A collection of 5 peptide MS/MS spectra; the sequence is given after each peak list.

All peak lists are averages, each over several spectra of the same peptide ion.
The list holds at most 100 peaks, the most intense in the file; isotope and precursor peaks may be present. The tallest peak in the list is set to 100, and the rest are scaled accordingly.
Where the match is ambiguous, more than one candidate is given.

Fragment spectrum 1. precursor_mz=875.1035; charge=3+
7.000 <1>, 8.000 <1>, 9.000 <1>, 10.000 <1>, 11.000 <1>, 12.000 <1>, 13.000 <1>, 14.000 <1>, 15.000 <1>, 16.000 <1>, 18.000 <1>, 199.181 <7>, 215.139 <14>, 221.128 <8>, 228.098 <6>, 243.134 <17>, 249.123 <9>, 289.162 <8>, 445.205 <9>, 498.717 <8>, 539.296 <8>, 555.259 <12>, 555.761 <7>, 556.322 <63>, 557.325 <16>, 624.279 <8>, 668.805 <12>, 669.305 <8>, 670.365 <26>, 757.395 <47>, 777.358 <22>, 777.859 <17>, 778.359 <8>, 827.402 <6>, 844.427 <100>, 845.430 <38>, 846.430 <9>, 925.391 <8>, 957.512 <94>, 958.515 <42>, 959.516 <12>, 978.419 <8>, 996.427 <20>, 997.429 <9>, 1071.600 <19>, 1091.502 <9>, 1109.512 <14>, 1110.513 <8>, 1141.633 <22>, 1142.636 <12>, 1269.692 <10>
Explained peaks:
- 289.16: y2 +NR
- 556.32: y5 +PGL
- 670.37: y6 +N
- 757.40: y7 +S
- 844.43: y8 +S
- 957.51: y9 +I
- 1141.63: y11 +AI
- 1269.69: y12 +Q
- 249.12: b2 +FT
- 925.39: b9
- 996.43: b10 +A
- 1109.51: b11 +L
- 539.30: y5-NH3
- 827.40: y8-NH3
- 978.42: b10-H2O
- 1091.50: b11-H2O
- 221.13: a2
- 557.33: y5 M+1
- 845.43: y8 M+1
- 846.43: y8 M+2
- 958.52: y9 M+1
- 959.52: y9 M+2
- 997.43: b10 M+1
- 1110.51: b11 M+1
- 1142.64: y11 M+1
Rank 1: FTGSETSSQALSSAQAIISSNPGLNR, 90%
PTMs: none; Protein: Ribosomal RNA large subunit methyltransferase F (rlmF, P75782); Taxon: Escherichia coli; Stretches of unproven order: F1-T2, G3-Q9, S12-A14, A16-I17, P22-L24, N25-R26

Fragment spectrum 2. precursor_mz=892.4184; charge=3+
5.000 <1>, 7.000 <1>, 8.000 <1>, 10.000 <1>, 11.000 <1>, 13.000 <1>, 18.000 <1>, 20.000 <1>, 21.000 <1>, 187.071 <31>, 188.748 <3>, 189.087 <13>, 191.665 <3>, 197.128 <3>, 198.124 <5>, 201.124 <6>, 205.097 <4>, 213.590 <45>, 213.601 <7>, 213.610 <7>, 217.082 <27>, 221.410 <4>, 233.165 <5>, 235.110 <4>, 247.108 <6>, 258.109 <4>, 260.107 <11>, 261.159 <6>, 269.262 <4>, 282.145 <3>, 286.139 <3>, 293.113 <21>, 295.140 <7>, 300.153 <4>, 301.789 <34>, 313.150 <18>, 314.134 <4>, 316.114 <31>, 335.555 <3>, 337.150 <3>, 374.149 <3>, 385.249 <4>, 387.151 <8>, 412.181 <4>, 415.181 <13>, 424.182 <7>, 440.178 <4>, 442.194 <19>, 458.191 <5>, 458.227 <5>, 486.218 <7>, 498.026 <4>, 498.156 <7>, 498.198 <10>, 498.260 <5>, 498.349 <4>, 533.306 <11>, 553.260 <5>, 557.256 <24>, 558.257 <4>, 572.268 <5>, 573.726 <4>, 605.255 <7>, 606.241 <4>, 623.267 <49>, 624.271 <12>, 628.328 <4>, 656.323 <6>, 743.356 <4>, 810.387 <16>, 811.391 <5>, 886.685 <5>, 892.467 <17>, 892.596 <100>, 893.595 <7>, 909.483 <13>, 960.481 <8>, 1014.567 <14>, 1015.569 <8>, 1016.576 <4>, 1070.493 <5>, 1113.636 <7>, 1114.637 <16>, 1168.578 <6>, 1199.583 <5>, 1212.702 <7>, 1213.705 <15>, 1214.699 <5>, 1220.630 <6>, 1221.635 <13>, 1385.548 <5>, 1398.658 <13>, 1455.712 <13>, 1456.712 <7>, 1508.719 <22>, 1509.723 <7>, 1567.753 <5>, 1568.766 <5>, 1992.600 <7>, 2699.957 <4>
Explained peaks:
- 623.27: y5
- 187.07: b2 +GE
- 316.11: b3 +E
- 415.18: b4 +V
- 486.22: b5 +A
- 557.26: b6 +A
- 656.32: b7 +V
- 743.36: b8 +S
- 293.11: y2-H2O
- 605.26: y5-H2O
- 606.24: y5-NH3
- 458.23: a5
- 628.33: a7
- 282.15: EVA-H2O internal
- 295.14: PQS-H2O internal
- 300.15: EVA internal
- 313.15: PQS internal
- 442.19: PQSE internal
- 558.26: b6 M+1
- 624.27: y5 M+1
Rank 1: GEEVAAVSLQC[Carbamidomethyl]VGPGHYVAQPQSEY, 90%
PTMs: carbamidomethylation on C11; Protein: Glutathione import ATP-binding protein GsiA (gsiA, P75796); Taxon: Escherichia coli; Stretches of unproven order: G1-E2, L9-Q20, P21-Y25

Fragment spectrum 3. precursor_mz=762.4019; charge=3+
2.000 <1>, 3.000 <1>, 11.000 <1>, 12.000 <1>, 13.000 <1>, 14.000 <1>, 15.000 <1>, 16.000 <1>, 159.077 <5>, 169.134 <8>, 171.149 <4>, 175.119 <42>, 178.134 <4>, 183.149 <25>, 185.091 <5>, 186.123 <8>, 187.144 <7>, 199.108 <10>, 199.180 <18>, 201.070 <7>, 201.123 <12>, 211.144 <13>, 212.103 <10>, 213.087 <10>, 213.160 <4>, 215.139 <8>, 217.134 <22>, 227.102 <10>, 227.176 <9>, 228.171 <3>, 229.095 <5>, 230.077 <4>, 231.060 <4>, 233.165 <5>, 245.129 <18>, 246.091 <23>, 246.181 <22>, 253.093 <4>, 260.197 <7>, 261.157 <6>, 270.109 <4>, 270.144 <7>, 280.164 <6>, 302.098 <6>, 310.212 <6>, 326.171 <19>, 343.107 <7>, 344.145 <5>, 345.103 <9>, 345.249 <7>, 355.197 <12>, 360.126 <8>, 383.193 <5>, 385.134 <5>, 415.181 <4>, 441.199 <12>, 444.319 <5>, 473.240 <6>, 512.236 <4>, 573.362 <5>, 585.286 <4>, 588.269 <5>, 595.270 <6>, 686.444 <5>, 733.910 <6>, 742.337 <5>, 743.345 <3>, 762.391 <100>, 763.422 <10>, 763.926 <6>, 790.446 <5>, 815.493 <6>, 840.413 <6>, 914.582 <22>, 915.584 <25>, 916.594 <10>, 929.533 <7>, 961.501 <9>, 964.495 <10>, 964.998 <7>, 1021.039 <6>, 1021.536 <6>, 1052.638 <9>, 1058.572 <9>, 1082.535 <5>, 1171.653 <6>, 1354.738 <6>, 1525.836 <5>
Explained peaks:
- 246.18: y2 +VK
- 345.25: y3 +V
- 444.32: y4 +V
- 573.36: y5 +E
- 686.44: y6 +I
- 815.49: y7 +E
- 929.53: y8 +N
- 1058.57: y9 +E
- 1171.65: y10 +L
- 1525.84: y13 +PEK
- 964.50: y17^2+
- 1021.04: y18^2+ +L
- 245.13: b2 +FP
- 473.24: b4 +LD
- 588.27: b5 +D
- 228.17: y2-H2O
- 742.34: b7-H2O
- 217.13: a2
- 762.39: parent^3+
- 270.14: ATP internal
- 302.10: DDA internal
- 326.17: PLD internal
- 344.15: LDD internal
- 355.20: PEK internal
- 415.18: LDDA internal
- 441.20: PLDD internal
- 512.24: PLDDA internal
- 743.35: b7-H2O M+1
- 965.00: y17^2+ M+1
- 1021.54: y18^2+ M+1
Rank 1: FPLDDATPEKLENEIEVVVK, 99%
PTMs: none; Stretches of unproven order: F1-P2, A6-T7, P8-K10, V19-K20

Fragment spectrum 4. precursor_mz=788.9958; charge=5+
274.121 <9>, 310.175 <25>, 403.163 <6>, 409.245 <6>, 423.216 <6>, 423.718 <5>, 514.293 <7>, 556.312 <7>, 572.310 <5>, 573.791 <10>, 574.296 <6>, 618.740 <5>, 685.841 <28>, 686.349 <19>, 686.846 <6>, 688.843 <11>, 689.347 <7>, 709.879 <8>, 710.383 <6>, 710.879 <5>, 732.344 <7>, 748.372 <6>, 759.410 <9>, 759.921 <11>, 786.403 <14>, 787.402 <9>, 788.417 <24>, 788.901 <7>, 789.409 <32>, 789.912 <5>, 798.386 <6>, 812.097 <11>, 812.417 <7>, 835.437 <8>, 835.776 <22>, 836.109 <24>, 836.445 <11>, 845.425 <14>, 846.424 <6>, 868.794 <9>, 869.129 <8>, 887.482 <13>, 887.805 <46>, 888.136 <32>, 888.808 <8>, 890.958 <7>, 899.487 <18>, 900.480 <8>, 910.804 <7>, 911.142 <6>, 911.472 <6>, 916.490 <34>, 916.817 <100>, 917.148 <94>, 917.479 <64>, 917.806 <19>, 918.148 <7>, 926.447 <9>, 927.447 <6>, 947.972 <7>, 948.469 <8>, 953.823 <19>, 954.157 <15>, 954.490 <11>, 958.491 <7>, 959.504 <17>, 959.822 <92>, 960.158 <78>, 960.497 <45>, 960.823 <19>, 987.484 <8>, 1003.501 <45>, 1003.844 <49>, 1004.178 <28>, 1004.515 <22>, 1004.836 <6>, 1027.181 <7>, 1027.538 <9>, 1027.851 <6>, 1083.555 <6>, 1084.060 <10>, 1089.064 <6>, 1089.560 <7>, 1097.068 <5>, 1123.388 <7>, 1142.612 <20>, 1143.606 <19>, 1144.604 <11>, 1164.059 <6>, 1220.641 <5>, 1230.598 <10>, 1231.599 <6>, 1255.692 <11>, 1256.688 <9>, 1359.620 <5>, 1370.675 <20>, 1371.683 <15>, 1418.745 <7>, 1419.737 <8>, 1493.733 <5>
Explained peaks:
- 798.39: y7
- 926.45: y8 +Q
- 1370.68: y12
- 685.84: y12^2+
- 732.34: b7
- 845.43: b8 +I
- 423.22: b8^2+
- 958.49: b9 +I
- 573.79: b11^2+ +MG
- 890.96: y16-H2O^2+
- 423.72: b8^2+ M+1
- 574.30: b11^2+ M+1
- 686.35: y12^2+ M+1
- 686.85: y12^2+ M+2
- 846.42: b8 M+1
- 927.45: y8 M+1
- 1371.68: y12 M+1
Rank 1: GHHTDIAIIMGLAGN[Deamidated]LPDTVDIDSIPSFIQDVNTHGR, 90%
PTMs: deamidation on N15; Protein: L-serine dehydratase 2 (sdaB, P30744); Taxon: Escherichia coli; Stretches of unproven order: G1-A7, M10-G11, L12-I25, P26-I29, D31-R37

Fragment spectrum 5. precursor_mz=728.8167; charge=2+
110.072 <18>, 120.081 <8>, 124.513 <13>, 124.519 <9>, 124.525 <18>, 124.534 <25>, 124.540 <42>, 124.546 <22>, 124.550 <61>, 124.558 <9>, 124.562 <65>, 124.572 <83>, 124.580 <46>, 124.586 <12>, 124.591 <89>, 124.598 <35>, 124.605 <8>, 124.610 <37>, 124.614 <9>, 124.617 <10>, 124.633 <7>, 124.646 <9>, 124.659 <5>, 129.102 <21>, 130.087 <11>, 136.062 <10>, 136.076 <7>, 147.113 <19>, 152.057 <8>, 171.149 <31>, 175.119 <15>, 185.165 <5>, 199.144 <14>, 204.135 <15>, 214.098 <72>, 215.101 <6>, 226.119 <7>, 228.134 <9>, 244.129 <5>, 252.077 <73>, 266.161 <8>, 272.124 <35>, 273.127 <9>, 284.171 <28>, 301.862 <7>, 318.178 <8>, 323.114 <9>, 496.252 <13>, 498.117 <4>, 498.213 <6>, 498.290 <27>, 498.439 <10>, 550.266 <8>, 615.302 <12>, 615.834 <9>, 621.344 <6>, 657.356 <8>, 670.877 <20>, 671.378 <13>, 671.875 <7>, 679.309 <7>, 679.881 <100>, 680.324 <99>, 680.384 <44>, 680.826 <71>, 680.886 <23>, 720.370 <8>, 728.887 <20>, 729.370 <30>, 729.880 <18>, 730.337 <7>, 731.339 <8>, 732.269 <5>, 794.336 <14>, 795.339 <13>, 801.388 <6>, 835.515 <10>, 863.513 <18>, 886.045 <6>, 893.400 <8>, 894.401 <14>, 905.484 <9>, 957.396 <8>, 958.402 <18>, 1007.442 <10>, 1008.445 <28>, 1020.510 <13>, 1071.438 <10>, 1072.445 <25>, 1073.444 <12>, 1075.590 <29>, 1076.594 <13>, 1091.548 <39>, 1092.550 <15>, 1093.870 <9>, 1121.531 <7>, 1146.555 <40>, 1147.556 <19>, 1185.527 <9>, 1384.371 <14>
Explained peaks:
- 175.12: y1 +R
- 550.27: y4 +VM[Oxidation]E
- 679.31: y5 +E
- 794.34: y6 +D
- 957.40: y7 +Y
- 272.12: b3 +GDV
- 615.30: y5-CH4SO
- 730.34: y6-CH4SO
- 893.40: y7-CH4SO
- 244.13: a3
- 136.08: immonium Y
- 273.13: b3 M+1
- 795.34: y6 M+1
Rank 1: GDVLN[Deamidated]YDEVM[Oxidation]ER, 90%
PTMs: deamidation on N5 and oxidation on M10; Protein: Formate acetyltransferase 1 (pflB, P09373); Taxon: Escherichia coli; Stretches of unproven order: G1-V3, L4-N5, V9-E11

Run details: Sample: Escherichia coli. Precursors were fragmented using HCD.